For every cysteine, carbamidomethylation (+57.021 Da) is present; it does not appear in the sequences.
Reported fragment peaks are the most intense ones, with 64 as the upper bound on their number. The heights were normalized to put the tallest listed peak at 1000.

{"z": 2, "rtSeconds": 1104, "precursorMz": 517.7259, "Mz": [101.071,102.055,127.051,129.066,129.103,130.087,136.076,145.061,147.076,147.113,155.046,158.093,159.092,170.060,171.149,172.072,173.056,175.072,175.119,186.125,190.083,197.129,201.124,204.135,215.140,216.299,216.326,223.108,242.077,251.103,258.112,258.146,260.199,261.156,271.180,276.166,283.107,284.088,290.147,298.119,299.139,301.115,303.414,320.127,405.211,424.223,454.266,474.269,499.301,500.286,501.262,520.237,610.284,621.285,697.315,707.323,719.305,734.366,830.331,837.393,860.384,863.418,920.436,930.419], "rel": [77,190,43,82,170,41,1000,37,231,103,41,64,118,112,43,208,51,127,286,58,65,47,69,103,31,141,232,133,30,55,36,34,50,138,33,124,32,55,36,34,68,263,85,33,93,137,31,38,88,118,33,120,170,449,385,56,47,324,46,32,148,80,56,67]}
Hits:
1. SSYSGEYGGK, probability 99%
PTMs: none | Backbone bonds with an ion: 7 of 9 | Protein: Zymogen granule membrane protein 16 (Zg16, Q8K0C5) | Protein positions: 24-33 | Measured neutral mass: 1033.437 Da | Peptide ends: one end was not made by the enzyme | Order taken from the database: G5-E6
Fragment matches: y1 at 147.113, y2 at 204.135, y3 at 261.156, y4 at 424.223, y6 at 610.284, y7 at 697.315, y8 at 860.384, b2 at 175.072, y1-H2O at 129.103, y1-NH3 at 130.087, y2-H2O at 186.125, b3-H2O at 320.127, a2 at 147.076, imm E at 102.055, imm Y at 136.076

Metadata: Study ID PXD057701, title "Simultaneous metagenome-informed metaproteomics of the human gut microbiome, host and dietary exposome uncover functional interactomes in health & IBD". Species in the dataset: Homo sapiens and Mus musculus. The digesting enzyme was trypsin. Dissociation method: HCD.